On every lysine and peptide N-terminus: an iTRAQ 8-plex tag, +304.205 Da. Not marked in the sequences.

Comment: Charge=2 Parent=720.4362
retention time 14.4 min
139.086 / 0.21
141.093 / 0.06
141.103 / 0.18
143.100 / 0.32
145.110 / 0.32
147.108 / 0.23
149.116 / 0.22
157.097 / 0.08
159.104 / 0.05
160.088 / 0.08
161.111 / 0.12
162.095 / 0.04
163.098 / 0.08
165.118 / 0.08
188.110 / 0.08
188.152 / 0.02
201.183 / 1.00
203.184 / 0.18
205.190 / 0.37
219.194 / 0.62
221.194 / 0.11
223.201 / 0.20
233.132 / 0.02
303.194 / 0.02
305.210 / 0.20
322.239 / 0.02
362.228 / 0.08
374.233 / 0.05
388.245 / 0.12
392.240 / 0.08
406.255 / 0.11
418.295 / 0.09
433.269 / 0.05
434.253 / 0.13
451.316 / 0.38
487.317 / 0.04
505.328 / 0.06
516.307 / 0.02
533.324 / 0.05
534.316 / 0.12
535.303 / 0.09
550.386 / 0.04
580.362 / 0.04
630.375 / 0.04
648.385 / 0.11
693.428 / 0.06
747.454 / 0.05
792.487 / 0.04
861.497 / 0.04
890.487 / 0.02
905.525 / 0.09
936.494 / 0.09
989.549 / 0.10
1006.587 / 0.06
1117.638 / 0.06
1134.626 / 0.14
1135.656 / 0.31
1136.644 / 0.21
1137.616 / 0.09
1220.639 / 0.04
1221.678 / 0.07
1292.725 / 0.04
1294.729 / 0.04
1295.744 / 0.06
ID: ETIVNQK, probability 90%
Modifications: only the fixed ones | Formula: C49[13C]14H110N16[15N]2O19 | Monoisotopic mass: 1438.8605 Da | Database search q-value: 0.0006 | From protein: Neuronal pentraxin 1 (A0A3Q1H6P9) | Organism: Acanthochromis polyacanthus | Precursor neutral mass: 1438.858 Da | Order taken from the database: none
Annotation:
139.086 / 0.21 <?>
141.093 / 0.06 <?>
141.103 / 0.18 <?>
143.100 / 0.32 <?>
145.110 / 0.32 <?>
147.108 / 0.23 <?>
149.116 / 0.22 <?>
157.097 / 0.08 <?>
159.104 / 0.05 <?>
160.088 / 0.08 <?>
161.111 / 0.12 <?>
162.095 / 0.04 <?>
163.098 / 0.08 <?>
165.118 / 0.08 <?>
188.110 / 0.08 <?>
188.152 / 0.02 <?>
201.183 / 1.00 <?>
203.184 / 0.18 <?>
205.190 / 0.37 <?>
219.194 / 0.62 <?>
221.194 / 0.11 <?>
223.201 / 0.20 <?>
233.132 / 0.02 <?>
303.194 / 0.02 <?>
305.210 / 0.20 <cleaved tag>
322.239 / 0.02 <?>
362.228 / 0.08 <?>
374.233 / 0.05 <?>
388.245 / 0.12 <?>
392.240 / 0.08 <?>
406.255 / 0.11 <a1+>
418.295 / 0.09 <?>
433.269 / 0.05 <?>
434.253 / 0.13 <b1+>
451.316 / 0.38 <y1+>
487.317 / 0.04 <?>
505.328 / 0.06 <?>
516.307 / 0.02 <?>
533.324 / 0.05 <?>
534.316 / 0.12 <?>
535.303 / 0.09 <b2+>
550.386 / 0.04 <?>
580.362 / 0.04 <?>
630.375 / 0.04 <b3-H2O+>
648.385 / 0.11 <b3+>
693.428 / 0.06 <?>
747.454 / 0.05 <b4+>
792.487 / 0.04 <y4+>
861.497 / 0.04 <b5+>
890.487 / 0.02 <?>
905.525 / 0.09 <?>
936.494 / 0.09 <?>
989.549 / 0.10 <b6+>
1006.587 / 0.06 <?>
1117.638 / 0.06 <?>
1134.626 / 0.14 <?>
1135.656 / 0.31 <?>
1136.644 / 0.21 <?>
1137.616 / 0.09 <?>
1220.639 / 0.04 <?>
1221.678 / 0.07 <?>
1292.725 / 0.04 <?>
1294.729 / 0.04 <?>
1295.744 / 0.06 <?>

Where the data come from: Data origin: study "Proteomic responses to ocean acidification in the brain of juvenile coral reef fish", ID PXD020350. The analysed material came from Acanthochromis polyacanthus. The study examines how elevated CO2 (short-term, long-term developmental and inter-generational exposure) affects the brain proteome of 5-week-old juvenile spiny damselfish whose parents were either behaviourally sensitive or tolerant to elevated CO2. Pools of three brains per treatment and parental phenotype were labelled with iTRAQ 8-plex, giving two experiments (two family lines) each mixing four CO2 treatments for two parental phenotypes. Recorded for this sample: material: whole brain; time: juvenile, 5 weeks old; extract: protein, tryptic peptides, SCX fractionated; mixed channels: control and elevated CO2 (short-term, long-term, inter-generational) for sensitive and tolerant parental phenotypes. Protease used: trypsin. Instrument: Q Exactive HF.